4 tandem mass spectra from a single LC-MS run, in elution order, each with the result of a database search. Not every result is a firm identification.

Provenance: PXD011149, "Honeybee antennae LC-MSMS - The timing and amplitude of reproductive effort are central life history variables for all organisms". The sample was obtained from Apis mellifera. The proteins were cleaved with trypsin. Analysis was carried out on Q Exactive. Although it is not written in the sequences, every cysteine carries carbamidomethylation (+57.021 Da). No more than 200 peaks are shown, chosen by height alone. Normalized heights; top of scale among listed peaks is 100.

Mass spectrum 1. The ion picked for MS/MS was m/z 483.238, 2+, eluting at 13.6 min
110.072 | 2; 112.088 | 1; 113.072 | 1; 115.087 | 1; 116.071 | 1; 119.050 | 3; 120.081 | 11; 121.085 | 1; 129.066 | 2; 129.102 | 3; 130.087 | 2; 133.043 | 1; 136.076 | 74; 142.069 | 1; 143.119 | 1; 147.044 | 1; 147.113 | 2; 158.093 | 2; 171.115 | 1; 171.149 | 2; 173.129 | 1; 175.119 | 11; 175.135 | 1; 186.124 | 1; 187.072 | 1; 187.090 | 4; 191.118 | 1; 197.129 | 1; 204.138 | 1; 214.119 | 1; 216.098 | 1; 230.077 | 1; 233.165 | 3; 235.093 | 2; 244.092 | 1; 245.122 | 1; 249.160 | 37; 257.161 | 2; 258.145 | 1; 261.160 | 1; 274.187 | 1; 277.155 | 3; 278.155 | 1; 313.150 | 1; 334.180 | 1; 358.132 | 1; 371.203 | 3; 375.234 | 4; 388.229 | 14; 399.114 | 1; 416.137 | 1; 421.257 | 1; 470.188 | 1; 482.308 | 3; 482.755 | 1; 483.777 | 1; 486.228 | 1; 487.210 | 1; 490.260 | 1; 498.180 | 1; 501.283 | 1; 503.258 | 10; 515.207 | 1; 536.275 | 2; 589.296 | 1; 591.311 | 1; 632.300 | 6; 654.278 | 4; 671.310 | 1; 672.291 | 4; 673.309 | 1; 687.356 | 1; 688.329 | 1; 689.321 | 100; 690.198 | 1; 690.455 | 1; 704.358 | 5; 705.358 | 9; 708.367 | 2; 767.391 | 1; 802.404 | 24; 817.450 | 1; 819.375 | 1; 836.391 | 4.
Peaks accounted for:
175.119: y1
274.187: y2
388.229: y3
503.258: y4
632.300: y5
689.321: y6
802.404: y7
277.155: b2
334.180: b3
158.093: y1-NH3
257.161: y2-NH3
371.203: y3-NH3
486.228: y4-NH3
671.310: y6-H2O
672.291: y6-NH3
249.160: a2
143.119: LG-CO internal
171.115: LG internal
186.124: NV-CO internal
187.072: GE internal
214.119: NV internal
230.077: DN internal
112.088: R-NH3 immonium
136.076: Y immonium
278.155: b2 isotope
Leading candidate: YLGEDNVR (confident, 99%)
Intensity explained: 76%; Source protein: Kynurenine--oxoglutarate transaminase 3-like (LOC724811, A0A7M7L3I9); Measured neutral mass: 964.461 Da
Likely also present: MMNTDLSR, 2+, precursor 484.22. Ions: y3 375.234, y4 490.260, y5 591.311, y7 836.391

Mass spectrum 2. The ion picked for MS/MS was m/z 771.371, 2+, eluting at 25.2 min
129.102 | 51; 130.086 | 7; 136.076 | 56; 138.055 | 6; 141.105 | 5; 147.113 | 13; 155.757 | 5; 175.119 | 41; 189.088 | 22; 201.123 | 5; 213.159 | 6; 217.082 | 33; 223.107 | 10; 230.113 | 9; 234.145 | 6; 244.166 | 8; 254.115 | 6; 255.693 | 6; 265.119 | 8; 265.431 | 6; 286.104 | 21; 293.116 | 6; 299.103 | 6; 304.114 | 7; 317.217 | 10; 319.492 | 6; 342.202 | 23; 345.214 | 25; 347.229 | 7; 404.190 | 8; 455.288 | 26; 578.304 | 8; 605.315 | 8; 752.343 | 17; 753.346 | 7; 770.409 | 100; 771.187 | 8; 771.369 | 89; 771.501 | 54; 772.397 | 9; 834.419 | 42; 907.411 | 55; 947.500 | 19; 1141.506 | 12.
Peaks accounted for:
147.113: y1
234.145: y2
347.229: y3
605.315: y5
834.419: y7
947.500: y8
217.082: b2
304.114: b3
129.102: y1-H2O
130.086: y1-NH3
286.104: b3-H2O
189.088: a2
771.369: p 2+
136.076: Y immonium
Leading candidate: SESYQITQEELSK (confident, 99%)
Intensity explained: 43%; Source protein: Sestrin-1 isoform X1 (411048, A0A7M7LQM9); Measured neutral mass: 1540.727 Da

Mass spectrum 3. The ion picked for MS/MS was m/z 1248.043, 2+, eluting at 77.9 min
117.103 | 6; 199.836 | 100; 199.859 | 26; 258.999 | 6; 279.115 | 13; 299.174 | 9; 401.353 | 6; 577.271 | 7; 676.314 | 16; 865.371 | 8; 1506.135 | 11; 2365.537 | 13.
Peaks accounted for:
676.314: y5
279.115: b2
577.271: b5
Leading candidate: FMVQALVAQDNDDEENPDMWK (possible, 60%)
Measured neutral mass: 2494.071 Da

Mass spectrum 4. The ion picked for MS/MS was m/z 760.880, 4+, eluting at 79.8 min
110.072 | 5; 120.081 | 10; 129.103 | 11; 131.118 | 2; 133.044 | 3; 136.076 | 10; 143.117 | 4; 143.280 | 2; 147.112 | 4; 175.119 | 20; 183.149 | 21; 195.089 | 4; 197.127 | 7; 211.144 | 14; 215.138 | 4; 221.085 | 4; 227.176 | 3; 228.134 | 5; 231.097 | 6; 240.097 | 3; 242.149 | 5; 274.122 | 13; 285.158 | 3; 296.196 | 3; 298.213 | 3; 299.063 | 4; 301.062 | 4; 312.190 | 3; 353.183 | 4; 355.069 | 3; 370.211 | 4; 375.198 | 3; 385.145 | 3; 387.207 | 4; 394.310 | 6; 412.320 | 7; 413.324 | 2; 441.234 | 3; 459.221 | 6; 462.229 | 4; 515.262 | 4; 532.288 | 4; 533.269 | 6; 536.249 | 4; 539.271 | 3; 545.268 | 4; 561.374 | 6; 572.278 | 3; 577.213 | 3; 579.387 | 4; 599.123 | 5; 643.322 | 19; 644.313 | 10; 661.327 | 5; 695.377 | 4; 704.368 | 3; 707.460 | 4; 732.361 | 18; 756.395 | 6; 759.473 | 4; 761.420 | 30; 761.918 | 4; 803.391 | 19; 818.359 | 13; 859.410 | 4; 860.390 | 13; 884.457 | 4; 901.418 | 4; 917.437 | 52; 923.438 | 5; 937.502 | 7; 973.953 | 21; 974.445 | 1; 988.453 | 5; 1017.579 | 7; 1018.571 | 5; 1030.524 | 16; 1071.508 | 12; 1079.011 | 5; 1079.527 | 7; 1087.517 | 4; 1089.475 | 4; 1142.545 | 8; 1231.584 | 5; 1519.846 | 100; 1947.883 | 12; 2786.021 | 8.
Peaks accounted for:
147.112: y1
375.198: y4
860.390: y8
923.438: y16 2+
973.953: y17 2+
1079.011: y19 2+
274.122: b2
387.207: b3
515.262: b4
643.322: b5
756.395: b6
884.457: b7
129.103: y1-H2O
133.044: C(cam) immonium
Leading candidate: LCLQQLQPITEINECALRPDICGNGK (probable, 90%)
Intensity explained: 16%; Source protein: Fibrillin-2 (LOC100577456, A0A7M7MRJ5); Measured neutral mass: 3039.491 Da